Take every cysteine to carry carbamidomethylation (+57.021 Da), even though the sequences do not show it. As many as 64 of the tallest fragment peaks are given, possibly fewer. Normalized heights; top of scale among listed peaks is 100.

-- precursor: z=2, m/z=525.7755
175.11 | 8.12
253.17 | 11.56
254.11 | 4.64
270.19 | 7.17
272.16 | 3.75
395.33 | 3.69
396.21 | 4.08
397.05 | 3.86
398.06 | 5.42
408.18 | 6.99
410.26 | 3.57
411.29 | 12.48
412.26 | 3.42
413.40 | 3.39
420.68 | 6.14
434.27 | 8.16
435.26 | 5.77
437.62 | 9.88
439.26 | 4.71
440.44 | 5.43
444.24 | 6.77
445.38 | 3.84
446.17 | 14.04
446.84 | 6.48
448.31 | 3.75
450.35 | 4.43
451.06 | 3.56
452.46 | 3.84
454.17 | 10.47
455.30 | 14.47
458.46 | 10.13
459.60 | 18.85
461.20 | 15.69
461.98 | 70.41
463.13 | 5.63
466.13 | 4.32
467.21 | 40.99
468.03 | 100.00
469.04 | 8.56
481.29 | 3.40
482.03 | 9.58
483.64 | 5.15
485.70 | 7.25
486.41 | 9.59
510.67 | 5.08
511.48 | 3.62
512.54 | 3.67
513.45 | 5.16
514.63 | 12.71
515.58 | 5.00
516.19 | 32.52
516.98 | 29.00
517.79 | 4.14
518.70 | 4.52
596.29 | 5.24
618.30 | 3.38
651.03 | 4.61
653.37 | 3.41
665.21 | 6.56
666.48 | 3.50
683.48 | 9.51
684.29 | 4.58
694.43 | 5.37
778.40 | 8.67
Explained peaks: {"175.11": "y1 +R", "455.30": "y3 +S[+79.9663]L", "468.03": "b4", "596.29": "b5 +Q", "270.19": "y2-18", "450.35": "b4-18", "778.40": "b7-98", "469.04": "b4 iso1"}
Sequences that fit:
1. RPTLQS[+79.9663]LR (90%)
PTMs: phosphorylation on S6; Monoisotopic mass: 1049.5383 Da; Error: -1.8 ppm; Matched intensity: 24%; Source protein: Rho GTPase-activating protein 27 (Arhgap27, A2AB59); Position in protein: 658-665; Species: Mus musculus; Precursor neutral mass: 1049.536 Da; Order not fixed by the main ion series: R1-L4, S6-L7

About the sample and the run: Sample: Mus musculus. Sample details: strain: JAWS II; extract: TiO2 phosphopeptide enrichment. Acquisition instrument: LTQ Orbitrap Elite. Fragment masses are of low resolution, good to about 0.5 m/z.